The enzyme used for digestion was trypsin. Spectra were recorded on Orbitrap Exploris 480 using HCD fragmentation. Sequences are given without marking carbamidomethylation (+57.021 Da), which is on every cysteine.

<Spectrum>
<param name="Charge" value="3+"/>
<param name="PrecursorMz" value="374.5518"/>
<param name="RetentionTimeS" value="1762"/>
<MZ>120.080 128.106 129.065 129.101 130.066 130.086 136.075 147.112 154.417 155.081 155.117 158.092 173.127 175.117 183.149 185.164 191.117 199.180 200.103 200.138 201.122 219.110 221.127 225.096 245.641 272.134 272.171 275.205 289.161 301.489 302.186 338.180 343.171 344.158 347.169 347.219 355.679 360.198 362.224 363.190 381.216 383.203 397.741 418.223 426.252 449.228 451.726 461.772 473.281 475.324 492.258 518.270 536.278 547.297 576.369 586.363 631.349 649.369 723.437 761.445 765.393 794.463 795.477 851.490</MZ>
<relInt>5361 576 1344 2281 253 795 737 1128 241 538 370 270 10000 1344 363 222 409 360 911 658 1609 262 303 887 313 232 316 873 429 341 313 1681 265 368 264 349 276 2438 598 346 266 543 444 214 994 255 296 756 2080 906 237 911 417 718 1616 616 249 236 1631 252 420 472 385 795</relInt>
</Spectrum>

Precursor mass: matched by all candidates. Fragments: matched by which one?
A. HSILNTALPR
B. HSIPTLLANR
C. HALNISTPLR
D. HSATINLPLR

HSIPTLLANR (B).

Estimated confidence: 99%
Fragment matches: y(1)-NH3 at 158.09 | y(1) at 175.12 | b(2) at 225.10 | y(2)-NH3 at 272.13 | y(2) at 289.16 | b(3) at 338.18 | y(3)-NH3 at 343.17 | y(3) at 360.20 | y(4) at 473.28 | b(5)-H2O at 518.27 | b(5) at 536.28 | y(5) at 586.36 | b(6)-H2O at 631.35 | b(6) at 649.37